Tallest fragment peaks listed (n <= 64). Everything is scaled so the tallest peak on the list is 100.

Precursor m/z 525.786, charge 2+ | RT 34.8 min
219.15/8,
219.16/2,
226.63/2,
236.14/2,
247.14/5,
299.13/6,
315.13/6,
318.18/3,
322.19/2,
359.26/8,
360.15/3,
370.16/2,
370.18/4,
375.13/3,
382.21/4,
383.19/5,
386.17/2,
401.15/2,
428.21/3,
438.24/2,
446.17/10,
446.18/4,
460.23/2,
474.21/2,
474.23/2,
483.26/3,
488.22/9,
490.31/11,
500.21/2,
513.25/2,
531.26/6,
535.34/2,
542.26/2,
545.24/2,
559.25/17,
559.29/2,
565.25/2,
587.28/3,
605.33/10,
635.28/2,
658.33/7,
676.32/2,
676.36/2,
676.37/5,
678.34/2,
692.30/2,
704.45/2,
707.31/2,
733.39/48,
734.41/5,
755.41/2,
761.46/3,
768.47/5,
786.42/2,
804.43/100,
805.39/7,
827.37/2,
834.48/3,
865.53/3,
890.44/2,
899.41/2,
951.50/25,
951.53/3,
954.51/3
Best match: VFATTQLDR [85%]
PTMs: none | Calculated monoisotopic mass: 1049.5506 Da | Share of listed intensity explained: 44% | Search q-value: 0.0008 | Protein: Pycsar effector protein domain-containing protein (CCNA_02787, A0A0H3CBI7) | Species: Caulobacter vibrioides | Stretches of unproven order: T4-R9
Fragment ions:
b2: 247.14
y6: 733.39
y7-H2O: 786.42
y7: 804.43
y8: 951.50

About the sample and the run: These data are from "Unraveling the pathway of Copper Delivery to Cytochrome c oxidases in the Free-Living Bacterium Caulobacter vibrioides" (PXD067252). Organism: Caulobacter vibrioides NA1000. For digestion, trypsin was used. Measurements were performed with timsTOF Pro as the instrument.